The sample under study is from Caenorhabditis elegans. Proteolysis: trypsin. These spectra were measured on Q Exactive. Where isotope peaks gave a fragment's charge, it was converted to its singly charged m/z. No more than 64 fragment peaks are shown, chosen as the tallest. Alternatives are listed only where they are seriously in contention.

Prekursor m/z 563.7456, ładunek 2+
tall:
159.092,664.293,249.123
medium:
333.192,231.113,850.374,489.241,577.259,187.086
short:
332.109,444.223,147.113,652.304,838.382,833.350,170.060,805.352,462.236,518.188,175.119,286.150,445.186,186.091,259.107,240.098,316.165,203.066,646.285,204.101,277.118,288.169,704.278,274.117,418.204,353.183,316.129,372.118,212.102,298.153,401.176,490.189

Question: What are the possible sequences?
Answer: EFWSDEWK
Posterior probability: 99%
Also possible: nothing close

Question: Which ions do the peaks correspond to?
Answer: 147.113 y1 | 159.092 Imm-W | 203.066 internal SD | 249.123 a2 | 259.107 b2-H2O | 274.117 internal WS | 277.118 b2 | 316.129 internal EW | 316.165 y2-NH3 | 332.109 internal SDE | 333.192 y2 | 444.223 y3-H2O | 445.186 b3-H2O | 462.236 y3 | 518.188 internal WSDE | 577.259 y4 | 646.285 y5-H2O | 664.293 y5 | 833.350 y6-NH3 | 850.374 y6

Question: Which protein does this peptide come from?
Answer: Cytosolic carboxypeptidase 1 (ccpp-1, O76373), residues 340 to 347.

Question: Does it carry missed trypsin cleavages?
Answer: No site was missed.